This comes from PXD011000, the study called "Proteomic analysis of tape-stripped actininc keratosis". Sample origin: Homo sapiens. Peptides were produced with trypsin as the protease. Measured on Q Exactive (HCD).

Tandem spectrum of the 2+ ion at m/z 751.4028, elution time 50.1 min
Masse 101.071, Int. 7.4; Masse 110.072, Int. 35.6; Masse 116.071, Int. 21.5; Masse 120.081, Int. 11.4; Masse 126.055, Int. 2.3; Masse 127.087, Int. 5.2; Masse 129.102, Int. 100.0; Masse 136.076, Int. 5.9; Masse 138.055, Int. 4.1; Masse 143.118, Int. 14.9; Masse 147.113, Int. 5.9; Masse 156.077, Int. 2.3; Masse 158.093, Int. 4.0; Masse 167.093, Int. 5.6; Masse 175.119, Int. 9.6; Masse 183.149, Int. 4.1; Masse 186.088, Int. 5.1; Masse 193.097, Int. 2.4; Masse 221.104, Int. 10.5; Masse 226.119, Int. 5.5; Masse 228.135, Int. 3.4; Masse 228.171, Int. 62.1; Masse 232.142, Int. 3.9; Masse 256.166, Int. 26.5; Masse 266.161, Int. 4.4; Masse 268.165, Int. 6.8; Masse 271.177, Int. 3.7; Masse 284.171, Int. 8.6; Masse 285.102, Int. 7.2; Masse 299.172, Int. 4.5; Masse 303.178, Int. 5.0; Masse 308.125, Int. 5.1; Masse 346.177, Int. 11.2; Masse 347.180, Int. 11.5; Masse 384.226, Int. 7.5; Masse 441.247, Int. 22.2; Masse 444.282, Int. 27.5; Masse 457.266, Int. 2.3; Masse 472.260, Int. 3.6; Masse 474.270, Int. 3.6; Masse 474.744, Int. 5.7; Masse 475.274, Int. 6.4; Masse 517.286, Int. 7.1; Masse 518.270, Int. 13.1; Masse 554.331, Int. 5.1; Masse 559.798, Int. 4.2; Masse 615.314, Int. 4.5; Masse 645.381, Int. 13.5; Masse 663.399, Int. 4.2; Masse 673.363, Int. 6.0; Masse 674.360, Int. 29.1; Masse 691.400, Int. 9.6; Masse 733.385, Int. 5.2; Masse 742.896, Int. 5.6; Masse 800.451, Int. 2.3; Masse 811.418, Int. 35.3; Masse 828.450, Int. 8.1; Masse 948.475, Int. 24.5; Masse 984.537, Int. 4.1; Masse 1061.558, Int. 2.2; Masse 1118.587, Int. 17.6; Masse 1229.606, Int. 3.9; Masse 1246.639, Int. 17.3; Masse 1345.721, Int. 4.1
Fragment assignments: 129.102: a1 | 228.171: a2 | 110.072: Imm-H | 811.418: y8 | 674.360: y7 | 256.166: b2 | 948.475: y9 | 441.247: b4 | 1118.587: y11 | 1246.639: y12 | 518.270: y5 | 691.400: b6 | 175.119: y1 | 828.450: b7 | 384.226: b3 | 101.071: Imm-Q | 673.363: y13++ | 474.744: y9++ | 742.896: precursor-NH3++ | 186.088: int. QG | 554.331: b5 | 303.178: y3 | 299.172: int. QGL | 615.314: y12-NH3++ | 559.798: y11++ | 663.399: a6 | 1345.721: y13 | 984.537: b9 | 158.093: y1-NH3 | 1229.606: y12-NH3 | 232.142: y2 | 228.135: int. VQ | 800.451: a7 | 1061.558: y10
Putative peptide: (cam)-VVQGLHHGVSQAGR
Conf.: 0.85
Modified residues: carbamidomethylation on the N-terminus
Mass error: +0.1 ppm
Explained intensity: 69%
Bonds covered: 11 of 13
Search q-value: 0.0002
Source protein: Suprabasin (SBSN, Q6UWP8)
Residues: 404-417
Residues the ladder does not order: G8-V9, S10-Q11